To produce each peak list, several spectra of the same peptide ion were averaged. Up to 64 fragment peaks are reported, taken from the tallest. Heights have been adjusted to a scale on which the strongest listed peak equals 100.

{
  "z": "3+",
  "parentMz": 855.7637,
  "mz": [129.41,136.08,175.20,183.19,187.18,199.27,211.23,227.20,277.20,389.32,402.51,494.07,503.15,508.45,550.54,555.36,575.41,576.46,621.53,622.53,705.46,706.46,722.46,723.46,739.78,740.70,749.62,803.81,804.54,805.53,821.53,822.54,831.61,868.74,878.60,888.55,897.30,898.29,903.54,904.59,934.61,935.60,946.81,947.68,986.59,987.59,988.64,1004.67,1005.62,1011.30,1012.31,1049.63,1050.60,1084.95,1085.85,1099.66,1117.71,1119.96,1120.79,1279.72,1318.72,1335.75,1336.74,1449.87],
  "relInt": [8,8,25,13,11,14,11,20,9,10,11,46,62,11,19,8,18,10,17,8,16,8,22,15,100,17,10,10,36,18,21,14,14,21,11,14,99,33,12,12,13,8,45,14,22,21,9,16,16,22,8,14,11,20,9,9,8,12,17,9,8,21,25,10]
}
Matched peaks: 503.15 (b9++); 494.07 (b9-H2O++); 804.54 (b7+); 175.20 (y1+); 722.46 (y6+); 986.59 (b9-H2O+); 1335.75 (y12+); 821.53 (y7+); 805.53 (b7+ isotope); 575.41 (y5+); 1004.67 (b9+); 705.46 (b6+ or y6-NH3+); 1049.63 (y9+); 822.54 (y7+ isotope); 934.61 (y8+); 903.54 (b8+); 1050.60 (y9+ isotope); 389.32 (y3+); 1099.66 (b10-H2O+); 935.60 (y8+ isotope); 1318.72 (y12-NH3+); 1117.71 (b10+)
Candidate peptides:
#1 HHM[Oxidation]PADVVTIIGTQDIVFGEVDR (high)
Mods: oxidation on M3 | Elemental formula: C112H177N31O36S | Residues whose order the peaks leave open: H1-V7, G12-Q14, G19-E20, V21-D22

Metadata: Biological source: Zea mays. The peptide ions were fragmented by HCD. Fragments were measured at unit resolution, so match them within 0.5 m/z.